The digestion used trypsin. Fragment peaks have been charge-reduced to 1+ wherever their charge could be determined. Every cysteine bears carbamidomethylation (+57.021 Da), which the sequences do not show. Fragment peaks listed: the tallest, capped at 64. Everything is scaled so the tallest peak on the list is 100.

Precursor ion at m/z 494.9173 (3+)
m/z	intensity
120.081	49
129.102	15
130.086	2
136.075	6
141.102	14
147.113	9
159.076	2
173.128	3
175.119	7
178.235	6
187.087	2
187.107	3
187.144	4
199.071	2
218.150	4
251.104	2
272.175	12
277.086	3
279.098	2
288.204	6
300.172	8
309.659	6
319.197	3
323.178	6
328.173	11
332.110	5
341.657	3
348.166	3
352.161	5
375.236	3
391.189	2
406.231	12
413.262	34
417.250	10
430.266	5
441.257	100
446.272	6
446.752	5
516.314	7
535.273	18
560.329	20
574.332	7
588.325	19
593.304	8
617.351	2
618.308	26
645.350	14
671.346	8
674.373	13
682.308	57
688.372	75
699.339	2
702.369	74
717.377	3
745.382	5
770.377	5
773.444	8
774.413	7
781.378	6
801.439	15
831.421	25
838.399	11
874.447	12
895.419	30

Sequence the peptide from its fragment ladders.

For the precursor at m/z 494.9173 in charge state 3+, the neutral mass is 1481.730 Da.

Beginning at water plus a proton (19.018), read the y ions from the C-terminus:
y1 147.113: +128.095 = K
y2 218.150: +71.037 = A
y3 319.197: +101.047 = T
y4 406.231: +87.034 = S
y5 535.273: +129.042 = E
y6 682.308: +147.035 = M(+15.99)
y7 781.378: +99.070 = V
y8 838.399: +57.021 = G
y9 895.419: +57.020 = G
Final y -> MH+: 587.32 = an unassigned stretch

b series, reading in from the N-terminus, initial value a proton (1.007):
b ion 328.173: +327.166 = an unassigned stretch
b ion 441.257: +113.084 = L/I
b ion 588.325: +147.068 = F
b ion 645.350: +57.025 = G
b ion 702.369: +57.019 = G
b ion 801.439: +99.070 = V

Putting the steps together: (327.166 Da)LFGGVM[+15.9949]ESTAK. This is not a full sequence. Any L could be I.

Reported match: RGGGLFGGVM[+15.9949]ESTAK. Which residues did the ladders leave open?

RGGG weighs 327.166, for the gap of 327.166.
Peptide mass: 1481.730 Da (calculated).

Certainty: confident, 99%
Peak identities: 120.081 [imm. F] | 129.102 [y1-H2O+] | 130.086 [y1-NH3+] | 147.113 [y1+] | 218.150 [y2+] | 277.086 [M[+15.9949]E internal] | 309.659 [y6-CH4SO++] | 319.197 [y3+] | 323.178 [b7++] | 328.173 [b4+] | 341.657 [y6++] | 391.189 [y7++] | 406.231 [y4+] | 413.262 [a5+] | 441.257 [b5+] | 535.273 [y5+] | 560.329 [a6+] | 588.325 [b6+] | 617.351 [a7+] | 618.308 [y6-CH4SO+] | 645.350 [b7+] | 674.373 [a8+] | 682.308 [y6+] | 702.369 [b8+] | 717.377 [y7-CH4SO+] | 773.444 [a9+] | 781.378 [y7+] | 801.439 [b9+] | 831.421 [y9-CH4SO+] | 838.399 [y8+] | 895.419 [y9+]